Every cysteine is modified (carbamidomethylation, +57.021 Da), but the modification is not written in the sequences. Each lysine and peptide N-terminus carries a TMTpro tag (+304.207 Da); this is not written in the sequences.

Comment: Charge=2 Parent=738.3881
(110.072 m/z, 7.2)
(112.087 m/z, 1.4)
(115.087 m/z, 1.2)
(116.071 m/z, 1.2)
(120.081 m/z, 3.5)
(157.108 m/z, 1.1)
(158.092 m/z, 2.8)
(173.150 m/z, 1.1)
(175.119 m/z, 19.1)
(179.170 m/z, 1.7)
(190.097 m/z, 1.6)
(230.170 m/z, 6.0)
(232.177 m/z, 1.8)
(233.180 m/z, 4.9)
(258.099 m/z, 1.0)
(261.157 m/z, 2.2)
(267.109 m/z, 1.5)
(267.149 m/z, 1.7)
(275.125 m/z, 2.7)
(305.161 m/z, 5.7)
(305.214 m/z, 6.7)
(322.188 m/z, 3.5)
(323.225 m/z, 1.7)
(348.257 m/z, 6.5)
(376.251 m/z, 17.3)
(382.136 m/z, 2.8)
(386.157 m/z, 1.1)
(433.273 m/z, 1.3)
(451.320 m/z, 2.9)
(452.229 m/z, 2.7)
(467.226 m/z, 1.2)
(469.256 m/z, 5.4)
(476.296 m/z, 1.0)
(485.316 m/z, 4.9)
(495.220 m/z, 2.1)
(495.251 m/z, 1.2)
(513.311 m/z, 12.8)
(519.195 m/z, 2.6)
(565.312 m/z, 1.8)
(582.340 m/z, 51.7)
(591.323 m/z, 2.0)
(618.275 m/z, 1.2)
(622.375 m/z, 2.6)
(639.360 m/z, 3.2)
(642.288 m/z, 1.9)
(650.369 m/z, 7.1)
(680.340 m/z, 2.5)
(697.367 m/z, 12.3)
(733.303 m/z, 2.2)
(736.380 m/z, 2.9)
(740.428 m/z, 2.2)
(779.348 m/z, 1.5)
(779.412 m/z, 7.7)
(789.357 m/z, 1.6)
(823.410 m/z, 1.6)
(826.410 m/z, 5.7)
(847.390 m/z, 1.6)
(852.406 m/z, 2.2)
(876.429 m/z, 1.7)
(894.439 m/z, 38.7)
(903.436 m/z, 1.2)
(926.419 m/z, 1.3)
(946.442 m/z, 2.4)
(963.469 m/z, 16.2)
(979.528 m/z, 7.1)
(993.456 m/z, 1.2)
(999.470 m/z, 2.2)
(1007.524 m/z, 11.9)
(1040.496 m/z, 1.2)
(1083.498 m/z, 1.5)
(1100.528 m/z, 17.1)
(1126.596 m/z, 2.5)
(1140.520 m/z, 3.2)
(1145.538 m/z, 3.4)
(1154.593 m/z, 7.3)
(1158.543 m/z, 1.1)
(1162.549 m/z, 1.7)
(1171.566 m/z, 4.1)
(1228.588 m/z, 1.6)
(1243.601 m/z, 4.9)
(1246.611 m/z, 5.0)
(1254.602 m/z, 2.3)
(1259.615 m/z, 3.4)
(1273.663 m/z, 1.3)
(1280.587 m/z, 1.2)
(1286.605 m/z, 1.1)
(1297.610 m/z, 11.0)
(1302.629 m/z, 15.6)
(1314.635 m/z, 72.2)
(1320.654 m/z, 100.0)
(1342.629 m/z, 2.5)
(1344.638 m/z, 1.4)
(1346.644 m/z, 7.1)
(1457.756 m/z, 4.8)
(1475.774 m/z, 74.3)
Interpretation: AHHEDIFFR [99%]
Formula: C62[13C]7H99N17[15N]2O17 | Calculated mass: 1474.7642 Da | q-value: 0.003 | Source protein: Pentraxin family member (LOC103048870, A0A9F5IMP3) | Organism: Python bivittatus | Residues the ladder does not order: none
Peak labels: {"y1": 175.12, "y2": 322.19, "y3": 469.26, "y4": 582.34, "y5": 697.37, "y6": 826.41, "y7": 963.47, "y8": 1100.53, "b1": 376.25, "b2": 513.31, "b3": 650.37, "b4": 779.41, "b5": 894.44, "b6": 1007.52, "b7": 1154.59, "y1-H2O": 157.11, "y1-NH3": 158.09, "y2-NH3": 305.16, "y3-NH3": 452.23, "y4-NH3": 565.31, "y5-NH3": 680.34, "y7-NH3": 946.44, "y8-NH3": 1083.50, "b5-H2O": 876.43, "a1": 348.26, "a2": 485.32, "a3": 622.38, "a6": 979.53, "a7": 1126.60, "precursor": 1475.77, "int IF": 261.16, "int HE": 267.11, "int HH": 275.13, "int HED": 382.14, "int HEDI": 495.22, "int HHED": 519.20, "H immonium": 110.07, "R-NH3 immonium": 112.09, "F immonium": 120.08, "cleaved tag": 305.21}

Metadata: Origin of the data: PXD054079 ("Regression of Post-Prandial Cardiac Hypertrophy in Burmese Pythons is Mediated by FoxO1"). The sample analysed here came from Python bivittatus. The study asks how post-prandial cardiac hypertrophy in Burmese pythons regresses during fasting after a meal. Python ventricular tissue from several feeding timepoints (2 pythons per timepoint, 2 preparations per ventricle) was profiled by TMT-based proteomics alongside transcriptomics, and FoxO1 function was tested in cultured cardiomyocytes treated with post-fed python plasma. The sample: material: heart ventricle tissue; mixed: pooled feeding timepoints (TMT multiplex). The protease here was trypsin. Instrument used: Q Exactive HF-X. Where isotope peaks gave a fragment's charge, it was converted to its singly charged m/z.